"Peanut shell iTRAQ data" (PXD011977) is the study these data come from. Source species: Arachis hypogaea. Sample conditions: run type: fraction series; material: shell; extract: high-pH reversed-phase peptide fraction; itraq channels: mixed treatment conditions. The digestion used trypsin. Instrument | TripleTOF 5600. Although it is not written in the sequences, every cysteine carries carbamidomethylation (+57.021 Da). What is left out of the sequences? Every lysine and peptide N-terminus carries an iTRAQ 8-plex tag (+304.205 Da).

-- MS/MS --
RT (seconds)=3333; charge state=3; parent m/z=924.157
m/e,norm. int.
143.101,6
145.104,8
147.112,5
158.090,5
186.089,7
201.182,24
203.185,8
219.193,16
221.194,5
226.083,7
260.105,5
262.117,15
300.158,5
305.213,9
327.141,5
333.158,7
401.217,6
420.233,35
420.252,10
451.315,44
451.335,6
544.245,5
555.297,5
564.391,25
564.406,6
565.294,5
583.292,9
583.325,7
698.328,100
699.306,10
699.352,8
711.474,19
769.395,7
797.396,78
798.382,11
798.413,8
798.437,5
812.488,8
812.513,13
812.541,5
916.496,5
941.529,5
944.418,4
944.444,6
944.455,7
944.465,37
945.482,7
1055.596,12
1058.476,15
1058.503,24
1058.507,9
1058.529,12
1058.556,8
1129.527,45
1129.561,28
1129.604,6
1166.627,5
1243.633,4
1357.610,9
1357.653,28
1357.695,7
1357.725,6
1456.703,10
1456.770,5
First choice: DYDVFNALDVMQNETFLK (high)
Modifications: only the fixed ones
Calculated mass: 2769.4145 Da
Matched intensity: 54%
From protein: Glycylpeptide N-tetradecanoyltransferase (Ahy_A09g046049, A0A445BNR8)
Location: 397-414
Organism: Arachis hypogaea
Neutral mass: 2769.449 Da
Fragment assignments:
260.105: MQ internal
262.117: FN internal
305.213: cleaved tag
420.233: b1+
451.315: y1+
564.406: y2+
565.294: b2-H2O+
583.292: b2+
583.325: y7-H2O++
698.328: b3+
711.474: y3+
797.396: b4+
812.513: y4+
944.465: b5+
1055.596: y6+
1058.507: b6+
1129.561: b7+
1166.627: y7-NH3+
1357.653: b9+
1456.703: b10+